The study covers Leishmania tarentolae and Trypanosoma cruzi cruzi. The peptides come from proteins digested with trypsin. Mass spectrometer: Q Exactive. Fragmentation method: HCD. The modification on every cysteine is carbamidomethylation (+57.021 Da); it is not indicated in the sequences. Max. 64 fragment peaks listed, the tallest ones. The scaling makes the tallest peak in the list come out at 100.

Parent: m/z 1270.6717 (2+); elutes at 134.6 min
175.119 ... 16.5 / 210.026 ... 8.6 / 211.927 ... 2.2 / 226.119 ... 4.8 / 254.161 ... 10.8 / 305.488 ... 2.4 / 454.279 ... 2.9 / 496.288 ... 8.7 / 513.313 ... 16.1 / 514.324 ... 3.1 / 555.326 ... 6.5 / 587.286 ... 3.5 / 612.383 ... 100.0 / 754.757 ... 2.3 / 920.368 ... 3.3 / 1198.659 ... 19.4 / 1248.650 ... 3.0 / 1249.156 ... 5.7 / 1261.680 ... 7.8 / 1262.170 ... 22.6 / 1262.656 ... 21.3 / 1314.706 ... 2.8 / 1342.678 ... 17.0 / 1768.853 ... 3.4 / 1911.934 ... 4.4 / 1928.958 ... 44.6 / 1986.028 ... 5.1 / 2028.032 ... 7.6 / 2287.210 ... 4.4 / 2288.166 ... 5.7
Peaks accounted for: 612.383: y5, 1928.958: b18, 1262.170: precursor-NH3²⁺, 1198.659: y11, 1342.678: b12, 175.119: y1, 513.313: y4, 254.161: b2, 496.288: y4-NH3, 1261.680: precursor-H2O²⁺, 2028.032: b19, 555.326: b5, 1986.028: y18, 226.119: internal PQ, 1911.934: b18-NH3, 587.286: internal PGFGLD, 454.279: b4
Sequence: RPSLTPPLMGYEPGFGLDVPQLR
Est. probability: 0.90
Next best: none in contention
Mods: none | Error: +1.2 ppm | Matched intensity: 81% | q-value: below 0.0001 | From protein: Uncharacterized protein (LtaPh_3315600, A0A640KQV2) | Position in protein: 130-152 | Organism: Leishmania tarentolae | Order not shown by the fragments: R1-P2, S3-L4, P6-E12, P13-D18, P20-L22